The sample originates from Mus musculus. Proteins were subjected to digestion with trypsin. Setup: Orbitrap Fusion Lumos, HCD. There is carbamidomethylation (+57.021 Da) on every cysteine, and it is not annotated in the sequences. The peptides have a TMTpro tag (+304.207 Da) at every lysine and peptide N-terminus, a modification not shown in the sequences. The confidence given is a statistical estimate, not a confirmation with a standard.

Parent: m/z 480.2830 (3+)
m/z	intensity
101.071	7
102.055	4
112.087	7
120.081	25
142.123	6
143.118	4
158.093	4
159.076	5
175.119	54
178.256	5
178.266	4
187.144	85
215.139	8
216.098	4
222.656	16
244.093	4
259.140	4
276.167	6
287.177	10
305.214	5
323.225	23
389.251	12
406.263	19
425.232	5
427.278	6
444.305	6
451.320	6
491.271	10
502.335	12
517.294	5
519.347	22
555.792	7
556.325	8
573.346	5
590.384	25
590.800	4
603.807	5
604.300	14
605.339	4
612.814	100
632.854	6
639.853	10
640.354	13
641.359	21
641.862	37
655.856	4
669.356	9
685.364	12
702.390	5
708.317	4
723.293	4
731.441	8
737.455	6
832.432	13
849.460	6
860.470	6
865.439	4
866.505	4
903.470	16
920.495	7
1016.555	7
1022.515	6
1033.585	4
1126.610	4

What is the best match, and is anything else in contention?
{"TLAFEELRR": "confident, 99%"}

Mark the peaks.
imm(E) at 102.055; imm(R-NH3) at 112.087; imm(F) at 120.081; y(1)-NH3 at 158.093; y(1) at 175.119; y(3)(2+) at 222.656; y(4)(2+) at 287.177; intact tag at 305.214; b(1) at 406.263; y(6)(2+) at 425.232; y(3)-NH3 at 427.278; y(3) at 444.305; y(8)(2+) at 517.294; b(2) at 519.347; y(4)-NH3 at 556.325; y(4) at 573.346; b(3) at 590.384; y(5)-NH3 at 685.364; y(5) at 702.390; b(4) at 737.455; y(6)-NH3 at 832.432; y(6) at 849.460; y(7)-NH3 at 903.470; y(7) at 920.495; y(8)-NH3 at 1016.555; y(8) at 1033.585

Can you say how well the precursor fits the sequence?
The calculated value is m/z 480.2828, and the resulting error is +0.5 ppm.